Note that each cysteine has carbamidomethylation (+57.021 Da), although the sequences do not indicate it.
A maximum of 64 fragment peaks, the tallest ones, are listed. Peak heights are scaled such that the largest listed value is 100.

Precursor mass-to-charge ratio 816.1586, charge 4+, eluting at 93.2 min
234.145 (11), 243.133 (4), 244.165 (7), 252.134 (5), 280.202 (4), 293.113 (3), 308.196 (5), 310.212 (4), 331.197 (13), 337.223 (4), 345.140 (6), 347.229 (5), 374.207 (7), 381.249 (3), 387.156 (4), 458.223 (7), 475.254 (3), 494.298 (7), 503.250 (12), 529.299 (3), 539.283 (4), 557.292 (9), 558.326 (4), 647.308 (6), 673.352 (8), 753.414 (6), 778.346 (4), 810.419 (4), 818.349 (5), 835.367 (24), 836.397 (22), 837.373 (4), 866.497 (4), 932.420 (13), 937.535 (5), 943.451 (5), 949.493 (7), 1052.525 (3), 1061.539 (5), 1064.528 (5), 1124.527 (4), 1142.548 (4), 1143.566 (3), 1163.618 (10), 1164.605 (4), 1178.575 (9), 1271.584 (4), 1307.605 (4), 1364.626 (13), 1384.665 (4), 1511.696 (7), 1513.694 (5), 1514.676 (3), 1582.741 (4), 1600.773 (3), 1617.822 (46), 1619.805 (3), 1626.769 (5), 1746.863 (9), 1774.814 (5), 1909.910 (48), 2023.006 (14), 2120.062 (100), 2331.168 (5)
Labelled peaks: y18 2120.062, y16 1909.910, y14 1617.822, b7 835.367, y17 2023.006, b8 932.420, internal PLYE 503.250, y2 234.145, y10 1163.618, y15 1746.863, internal PLY 374.207, y4 494.298, b5 647.308, y3 347.229, b14-H2O 1626.769, internal GPP 252.134, internal PPI 308.196, b10 1142.548, b2 243.133, b24^2 1384.665, b6 778.346, internal YE 293.113
Possible sequences: {"IEEQFMGPPIPLYEPLEDGRNDNIFISK": "secure, 99%"}
Modifications: none
Chemical formula: C148H225N35O46S
Mass error: -0.3 ppm
Backbone bonds with an ion: 14 of 27
From protein: Rab GDP dissociation inhibitor (SMACR_01701, A0A8S9A132)
Protein positions: 397-424
Observed mass: 3260.605 Da
Likely co-fragmented peptide: TGADIVPVLAFGENDLYDQVSPK (3+, m/z 816.75): y2 244.165, y3 331.197, b4 345.140, b5 458.223, b6 557.292, y5 558.326, y6 673.352, b8 753.414, b9 866.497, b10 937.535, y8 949.493, y9 1064.528, y10 1178.575, y11 1307.605, y12 1364.626, y13 1511.696, y14 1582.741

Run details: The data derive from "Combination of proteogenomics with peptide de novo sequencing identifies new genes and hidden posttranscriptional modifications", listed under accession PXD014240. Species: Sordaria macrospora. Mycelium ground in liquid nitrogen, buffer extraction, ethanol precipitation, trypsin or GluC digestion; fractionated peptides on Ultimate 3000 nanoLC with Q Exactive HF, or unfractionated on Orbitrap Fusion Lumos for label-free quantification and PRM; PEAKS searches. The protease used was trypsin.